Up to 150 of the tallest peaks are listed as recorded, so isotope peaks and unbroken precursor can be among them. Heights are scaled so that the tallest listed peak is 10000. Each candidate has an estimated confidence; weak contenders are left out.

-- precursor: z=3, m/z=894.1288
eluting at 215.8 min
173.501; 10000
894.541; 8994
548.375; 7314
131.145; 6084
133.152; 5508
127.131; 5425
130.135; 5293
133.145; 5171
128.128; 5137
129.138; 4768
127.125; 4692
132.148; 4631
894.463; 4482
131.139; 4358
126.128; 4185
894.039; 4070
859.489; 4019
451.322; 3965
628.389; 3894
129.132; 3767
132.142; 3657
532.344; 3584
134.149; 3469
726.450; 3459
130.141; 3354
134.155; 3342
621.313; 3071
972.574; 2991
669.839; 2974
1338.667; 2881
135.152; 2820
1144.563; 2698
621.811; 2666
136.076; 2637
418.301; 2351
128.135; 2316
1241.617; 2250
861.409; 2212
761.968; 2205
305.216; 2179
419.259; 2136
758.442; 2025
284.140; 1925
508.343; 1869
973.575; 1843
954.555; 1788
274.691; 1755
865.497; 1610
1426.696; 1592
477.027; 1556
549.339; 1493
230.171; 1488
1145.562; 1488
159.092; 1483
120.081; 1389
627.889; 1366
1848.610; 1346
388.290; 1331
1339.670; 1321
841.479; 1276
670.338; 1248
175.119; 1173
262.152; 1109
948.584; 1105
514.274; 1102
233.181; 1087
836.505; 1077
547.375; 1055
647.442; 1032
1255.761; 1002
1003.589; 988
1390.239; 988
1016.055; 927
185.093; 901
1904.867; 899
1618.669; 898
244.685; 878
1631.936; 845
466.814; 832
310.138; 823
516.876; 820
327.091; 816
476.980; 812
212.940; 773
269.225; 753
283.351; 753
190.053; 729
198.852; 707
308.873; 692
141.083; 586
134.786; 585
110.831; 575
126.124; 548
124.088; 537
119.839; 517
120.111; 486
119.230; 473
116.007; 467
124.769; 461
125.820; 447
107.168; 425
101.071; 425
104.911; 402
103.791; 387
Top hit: [TMTpro]-NLPETIPWSPPPSVGASGTPESR - 90%
Mods: a TMTpro tag on the N-terminus
Chemical formula: C113[13C]7H187N29[15N]2O38
Monoisotopic mass: 2679.3829 Da
Error: -6.8 ppm
Cleavages seen: 11 of 22
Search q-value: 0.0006
Species: Mus musculus
Order not fixed by the main ion series: P3-E4, P7-S9, P12-V14, G15-E21
Peak assignments: 126.124 [reporter]; 126.128 [reporter]; 127.125 [reporter]; 127.131 [reporter]; 128.128 [reporter]; 128.135 [reporter]; 129.132 [reporter]; 129.138 [reporter]; 130.135 [reporter]; 130.141 [reporter]; 131.139 [reporter]; 131.145 [reporter]; 132.142 [reporter]; 132.148 [reporter]; 133.145 [reporter]; 133.152 [reporter]; 134.149 [reporter]; 134.155 [reporter]; 135.152 [reporter]; 159.092 [imm(W)]; 175.119 [y1]; 262.152 [y2]; 305.216 [intact tag]; 419.259 [b1]; 532.344 [b2]; 621.313 [y13 2+]; 621.811 [y13 2+ iso1]; 669.839 [y14 2+]; 670.338 [y14 2+ iso1]; 758.442 [b4]; 841.479 [b5-H2O]; 859.489 [b5]; 861.409 [y9]; 954.555 [b6-H2O]; 972.574 [b6]; 973.575 [b6 iso1]; 1144.563 [y12]; 1145.562 [y12 iso1]; 1241.617 [y13]; 1338.667 [y14]; 1339.670 [y14 iso1]

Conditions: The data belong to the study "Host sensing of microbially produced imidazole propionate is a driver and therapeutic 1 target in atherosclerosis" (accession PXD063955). Derived from Mus musculus. Digestion: trypsin. The peptide ions were fragmented by HCD; the mass spectrometer was Orbitrap Fusion.